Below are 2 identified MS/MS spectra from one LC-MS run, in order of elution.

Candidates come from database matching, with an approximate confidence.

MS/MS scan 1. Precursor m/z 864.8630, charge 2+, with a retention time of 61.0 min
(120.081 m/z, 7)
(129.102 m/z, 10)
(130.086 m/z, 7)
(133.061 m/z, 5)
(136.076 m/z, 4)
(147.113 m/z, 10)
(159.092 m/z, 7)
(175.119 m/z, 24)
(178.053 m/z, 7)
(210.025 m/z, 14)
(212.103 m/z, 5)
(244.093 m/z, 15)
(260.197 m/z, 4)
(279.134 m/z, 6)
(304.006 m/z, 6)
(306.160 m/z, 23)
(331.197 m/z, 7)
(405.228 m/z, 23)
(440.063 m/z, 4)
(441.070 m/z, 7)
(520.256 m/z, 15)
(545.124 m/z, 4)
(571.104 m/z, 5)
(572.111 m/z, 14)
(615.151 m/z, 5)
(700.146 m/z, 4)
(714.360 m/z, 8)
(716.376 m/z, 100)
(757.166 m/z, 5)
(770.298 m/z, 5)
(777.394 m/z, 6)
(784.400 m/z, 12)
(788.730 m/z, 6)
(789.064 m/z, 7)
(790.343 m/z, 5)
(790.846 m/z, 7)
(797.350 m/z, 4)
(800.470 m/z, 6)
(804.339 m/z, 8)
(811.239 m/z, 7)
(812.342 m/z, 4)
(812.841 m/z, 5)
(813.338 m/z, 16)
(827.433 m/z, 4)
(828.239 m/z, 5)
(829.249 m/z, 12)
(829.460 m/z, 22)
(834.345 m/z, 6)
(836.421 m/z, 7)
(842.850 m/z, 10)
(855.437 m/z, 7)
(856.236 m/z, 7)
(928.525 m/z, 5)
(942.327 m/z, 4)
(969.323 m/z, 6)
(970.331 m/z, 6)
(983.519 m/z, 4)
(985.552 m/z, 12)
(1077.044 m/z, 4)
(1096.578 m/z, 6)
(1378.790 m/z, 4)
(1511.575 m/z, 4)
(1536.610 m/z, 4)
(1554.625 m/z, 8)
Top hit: GAEEMETVIPVDVMR with an iron(III) ion in place of three protons (+52.911 Da); the site is not settled
Confidence: very likely, 90%
Organism: Homo sapiens
Ions assigned:
(120.081 m/z, 7) "n/a"
(129.102 m/z, 10) "n/a"
(130.086 m/z, 7) "n/a"
(133.061 m/z, 5) "n/a"
(136.076 m/z, 4) "n/a"
(147.113 m/z, 10) "n/a"
(159.092 m/z, 7) "n/a"
(175.119 m/z, 24) "y1"
(178.053 m/z, 7) "n/a"
(210.025 m/z, 14) "n/a"
(212.103 m/z, 5) "n/a"
(244.093 m/z, 15) "n/a"
(260.197 m/z, 4) "n/a"
(279.134 m/z, 6) "n/a"
(304.006 m/z, 6) "n/a"
(306.160 m/z, 23) "y2"
(331.197 m/z, 7) "n/a"
(405.228 m/z, 23) "y3"
(440.063 m/z, 4) "b4"
(441.070 m/z, 7) "n/a"
(520.256 m/z, 15) "y4"
(545.124 m/z, 4) "n/a"
(571.104 m/z, 5) "b5"
(572.111 m/z, 14) "n/a"
(615.151 m/z, 5) "n/a"
(700.146 m/z, 4) "b6"
(714.360 m/z, 8) "n/a"
(716.376 m/z, 100) "y6"
(757.166 m/z, 5) "n/a"
(770.298 m/z, 5) "n/a"
(777.394 m/z, 6) "n/a"
(784.400 m/z, 12) "n/a"
(788.730 m/z, 6) "n/a"
(789.064 m/z, 7) "n/a"
(790.343 m/z, 5) "n/a"
(790.846 m/z, 7) "n/a"
(797.350 m/z, 4) "n/a"
(800.470 m/z, 6) "n/a"
(804.339 m/z, 8) "n/a"
(811.239 m/z, 7) "n/a"
(812.342 m/z, 4) "n/a"
(812.841 m/z, 5) "n/a"
(813.338 m/z, 16) "n/a"
(827.433 m/z, 4) "n/a"
(828.239 m/z, 5) "n/a"
(829.249 m/z, 12) "n/a"
(829.460 m/z, 22) "y7"
(834.345 m/z, 6) "n/a"
(836.421 m/z, 7) "n/a"
(842.850 m/z, 10) "n/a"
(855.437 m/z, 7) "n/a"
(856.236 m/z, 7) "n/a"
(928.525 m/z, 5) "y8"
(942.327 m/z, 4) "n/a"
(969.323 m/z, 6) "n/a"
(970.331 m/z, 6) "n/a"
(983.519 m/z, 4) "n/a"
(985.552 m/z, 12) "n/a"
(1077.044 m/z, 4) "n/a"
(1096.578 m/z, 6) "n/a"
(1378.790 m/z, 4) "n/a"
(1511.575 m/z, 4) "n/a"
(1536.610 m/z, 4) "n/a"
(1554.625 m/z, 8) "n/a"

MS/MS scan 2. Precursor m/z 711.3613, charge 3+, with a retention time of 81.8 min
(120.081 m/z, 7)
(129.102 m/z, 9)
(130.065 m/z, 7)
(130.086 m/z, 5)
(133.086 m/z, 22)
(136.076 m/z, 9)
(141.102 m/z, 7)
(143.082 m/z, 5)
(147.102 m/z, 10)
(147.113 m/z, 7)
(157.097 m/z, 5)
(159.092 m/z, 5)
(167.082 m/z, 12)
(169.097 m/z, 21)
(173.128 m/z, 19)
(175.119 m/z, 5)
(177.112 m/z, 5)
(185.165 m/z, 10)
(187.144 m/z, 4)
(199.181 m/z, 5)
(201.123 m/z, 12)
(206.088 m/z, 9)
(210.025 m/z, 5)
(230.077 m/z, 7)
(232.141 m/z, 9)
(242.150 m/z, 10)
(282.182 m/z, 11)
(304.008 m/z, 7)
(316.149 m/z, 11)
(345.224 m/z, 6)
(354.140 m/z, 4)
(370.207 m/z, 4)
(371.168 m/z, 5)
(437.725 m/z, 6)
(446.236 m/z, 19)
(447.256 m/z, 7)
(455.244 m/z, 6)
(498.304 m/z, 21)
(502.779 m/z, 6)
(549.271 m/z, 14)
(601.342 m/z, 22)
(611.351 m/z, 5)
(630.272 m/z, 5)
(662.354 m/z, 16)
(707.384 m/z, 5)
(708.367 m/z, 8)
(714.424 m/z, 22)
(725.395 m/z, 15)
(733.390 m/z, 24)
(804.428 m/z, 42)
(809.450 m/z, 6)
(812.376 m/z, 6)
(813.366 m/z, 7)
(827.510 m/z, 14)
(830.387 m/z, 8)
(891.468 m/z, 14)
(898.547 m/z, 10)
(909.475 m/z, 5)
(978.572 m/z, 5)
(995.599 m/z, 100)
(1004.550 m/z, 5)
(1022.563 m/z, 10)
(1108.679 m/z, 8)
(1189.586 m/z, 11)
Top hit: SLDLTDNALGDGGVAALCEGLK
Confidence: very likely, 90%
Monoisotopic mass: 2131.0467 Da
Bond coverage: 9 of 21
Organism: Homo sapiens
Ions assigned:
(120.081 m/z, 7) "n/a"
(129.102 m/z, 9) "y1-H2O"
(130.065 m/z, 7) "n/a"
(130.086 m/z, 5) "y1-NH3"
(133.086 m/z, 22) "n/a"
(136.076 m/z, 9) "n/a"
(141.102 m/z, 7) "n/a"
(143.082 m/z, 5) "n/a"
(147.102 m/z, 10) "n/a"
(147.113 m/z, 7) "y1"
(157.097 m/z, 5) "n/a"
(159.092 m/z, 5) "n/a"
(167.082 m/z, 12) "n/a"
(169.097 m/z, 21) "n/a"
(173.128 m/z, 19) "a2"
(175.119 m/z, 5) "n/a"
(177.112 m/z, 5) "n/a"
(185.165 m/z, 10) "n/a"
(187.144 m/z, 4) "n/a"
(199.181 m/z, 5) "n/a"
(201.123 m/z, 12) "b2"
(206.088 m/z, 9) "n/a"
(210.025 m/z, 5) "n/a"
(230.077 m/z, 7) "int. GDG"
(232.141 m/z, 9) "n/a"
(242.150 m/z, 10) "int. ALG"
(282.182 m/z, 11) "n/a"
(304.008 m/z, 7) "n/a"
(316.149 m/z, 11) "b3"
(345.224 m/z, 6) "n/a"
(354.140 m/z, 4) "n/a"
(370.207 m/z, 4) "n/a"
(371.168 m/z, 5) "n/a"
(437.725 m/z, 6) "n/a"
(446.236 m/z, 19) "n/a"
(447.256 m/z, 7) "n/a"
(455.244 m/z, 6) "n/a"
(498.304 m/z, 21) "n/a"
(502.779 m/z, 6) "n/a"
(549.271 m/z, 14) "y5"
(601.342 m/z, 22) "n/a"
(611.351 m/z, 5) "n/a"
(630.272 m/z, 5) "n/a"
(662.354 m/z, 16) "y6"
(707.384 m/z, 5) "n/a"
(708.367 m/z, 8) "n/a"
(714.424 m/z, 22) "n/a"
(725.395 m/z, 15) "n/a"
(733.390 m/z, 24) "y7"
(804.428 m/z, 42) "y8"
(809.450 m/z, 6) "n/a"
(812.376 m/z, 6) "b8-H2O"
(813.366 m/z, 7) "b8-NH3"
(827.510 m/z, 14) "n/a"
(830.387 m/z, 8) "b8"
(891.468 m/z, 14) "n/a"
(898.547 m/z, 10) "n/a"
(909.475 m/z, 5) "n/a"
(978.572 m/z, 5) "n/a"
(995.599 m/z, 100) "n/a"
(1004.550 m/z, 5) "n/a"
(1022.563 m/z, 10) "n/a"
(1108.679 m/z, 8) "n/a"
(1189.586 m/z, 11) "y13"

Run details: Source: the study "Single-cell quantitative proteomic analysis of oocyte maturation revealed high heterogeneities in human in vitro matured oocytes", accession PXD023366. Origin (species): Homo sapiens. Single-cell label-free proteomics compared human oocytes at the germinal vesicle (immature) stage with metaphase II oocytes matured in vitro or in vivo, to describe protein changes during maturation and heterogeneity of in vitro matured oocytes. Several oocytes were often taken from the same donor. Sample conditions: material: oocyte (single cell); time: germinal vesicle stage; treatment: none (immature). Digestion of the proteins employed trypsin. Peptides were fragmented with HCD and the spectra were recorded on Q Exactive HF.